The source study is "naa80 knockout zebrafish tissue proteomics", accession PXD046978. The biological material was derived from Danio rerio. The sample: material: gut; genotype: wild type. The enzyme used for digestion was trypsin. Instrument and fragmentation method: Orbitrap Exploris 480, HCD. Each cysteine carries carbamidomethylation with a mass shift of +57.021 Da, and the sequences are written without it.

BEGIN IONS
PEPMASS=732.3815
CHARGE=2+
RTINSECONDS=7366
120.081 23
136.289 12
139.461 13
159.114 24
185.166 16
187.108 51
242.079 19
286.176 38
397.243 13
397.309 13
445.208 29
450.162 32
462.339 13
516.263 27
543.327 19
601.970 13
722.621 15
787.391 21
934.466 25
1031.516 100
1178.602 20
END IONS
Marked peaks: y5 = 543.327; y7 = 787.391; y8 = 934.466; y9 = 1031.516; y9^2+ = 516.263; b2 = 187.108; b3 = 286.176; a2 = 159.114; imm(F) = 120.081
Best hit: SVVFPFDEPLASR (very strong)
Modified residues: none | Calculated mass: 1462.7456 Da | Precursor mass error: +1.9 ppm | Intensity explained: 61% | Bond coverage: 6 of 12 | From protein: Sarcosine dehydrogenase, mitochondrial isoform X1 (sardh, A0AC58GJ37) | Location: 466-478 | Precursor neutral mass: 1462.748 Da | Termini: one end was not made by the enzyme | Stretches of unproven order: S1-V2, D7-E8, P9-R13